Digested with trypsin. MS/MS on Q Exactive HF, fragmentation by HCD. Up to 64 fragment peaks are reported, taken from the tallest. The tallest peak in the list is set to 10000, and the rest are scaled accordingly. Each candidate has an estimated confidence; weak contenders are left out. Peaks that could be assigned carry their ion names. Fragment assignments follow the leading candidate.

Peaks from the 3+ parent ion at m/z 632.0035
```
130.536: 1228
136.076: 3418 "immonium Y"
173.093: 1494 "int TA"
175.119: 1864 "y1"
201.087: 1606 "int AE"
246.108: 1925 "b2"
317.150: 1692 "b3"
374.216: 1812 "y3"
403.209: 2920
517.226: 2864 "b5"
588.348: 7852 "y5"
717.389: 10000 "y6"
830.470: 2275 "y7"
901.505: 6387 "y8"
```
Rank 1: [Carbamidomethyl]-STAEAIVYTALETLAQR [fair]